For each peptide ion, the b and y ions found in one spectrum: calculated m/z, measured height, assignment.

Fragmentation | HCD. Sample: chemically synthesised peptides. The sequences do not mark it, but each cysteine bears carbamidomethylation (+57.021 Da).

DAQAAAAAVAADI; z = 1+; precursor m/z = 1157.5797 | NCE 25
```
315.130  2 (b3)
386.167  6 (b4)
389.203  1 (y4)
457.204  16 (b5)
528.241  30 (b6)
599.278  56 (b7)
630.346  3 (y7)
670.315  100 (b8)
701.383  2 (y8)
769.384  71 (b9)
840.421  39 (b10)
911.458  15 (b11)
1026.485  4 (b12)
```

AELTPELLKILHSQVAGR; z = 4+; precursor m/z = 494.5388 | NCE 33
```
175.119  4 (y1)
201.087  39 (b2)
232.140  2 (y2)
303.178  7 (y3)
402.246  10 (y4)
482.617  1 (b13+++)
488.628  5 (y13+++)
490.785  10 (y9++)
520.979  100 (y14+++)
530.305  10 (y5)
554.661  20 (y15+++)
554.833  20 (y10++)
558.326  2 (b15+++)
611.375  19 (y11++)
617.337  31 (y6)
667.917  34 (y12++)
723.422  6 (b13++)
732.438  18 (y13++)
754.398  24 (b7)
780.965  40 (y14++)
831.489  2 (y15++)
867.482  22 (b8)
980.564  15 (y9)
1108.661  7 (y10)
1221.745  2 (y11)
```

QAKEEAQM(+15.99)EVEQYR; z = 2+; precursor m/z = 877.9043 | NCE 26
```
595.283  50 (y4)
778.357  100 (y12++)
823.394  33 (y6)
970.430  33 (y7)
1098.488  33 (y8)
1169.526  33 (y9)
1298.568  17 (y10)
```

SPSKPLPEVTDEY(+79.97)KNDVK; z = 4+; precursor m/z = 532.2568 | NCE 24
```
147.113  17 (y1)
185.092  18 (b2)
246.181  64 (y2)
305.682  15 (b6++)
354.208  14 (b7++)
400.219  5 (b4)
418.729  16 (b8++)
423.691  19 (y6++)
430.859  5 (y10+++)
468.263  13 (b9++)
488.213  5 (y7++)
506.224  100 (y12+++)
518.787  6 (b10++)
596.250  43 (y9++)
610.356  42 (b6)
618.968  7 (y15+++)
627.615  16 (b16+++)
645.784  44 (y10++)
647.978  74 (y16+++)
680.329  47 (y17+++)
710.306  32 (y11++)
758.832  94 (y12++)
836.451  16 (b8)
863.900  39 (y14++)
```

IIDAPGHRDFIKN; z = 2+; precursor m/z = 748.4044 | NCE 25
```
133.061  9 (y1)
227.175  10 (b2)
261.156  28 (y2)
342.202  19 (b3)
413.239  9 (b4)
521.308  6 (y4)
542.288  24 (y9++)
561.788  6 (b10++)
577.807  62 (y10++)
618.330  19 (b11++)
635.320  25 (y11++)
682.378  100 (b12++)
691.862  9 (y12++)
975.501  7 (b9)
986.517  4 (y8)
1083.569  28 (y9)
1122.569  5 (b10)
1154.607  4 (y10)
1235.653  24 (b11)
1269.633  9 (y11)
```

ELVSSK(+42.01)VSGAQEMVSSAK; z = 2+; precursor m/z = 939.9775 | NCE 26
```
147.113  4 (y1)
218.150  1 (y2)
243.134  23 (b2)
305.182  6 (y3)
342.202  8 (b3)
392.214  21 (y4)
429.234  5 (b4)
491.282  8 (y5)
622.323  7 (y6)
682.348  4 (y13++)
686.372  9 (b6)
725.864  1 (y14++)
751.365  7 (y7)
769.380  4 (y15++)
785.440  10 (b7)
818.914  6 (y16++)
872.472  2 (b8)
879.424  10 (y8)
950.461  8 (y9)
1000.531  1 (b10)
1007.483  34 (y10)
1094.515  100 (y11)
1193.583  48 (y12)
1363.689  14 (y13)
1450.721  14 (y14)
1537.753  21 (y15)
1636.821  1 (y16)
```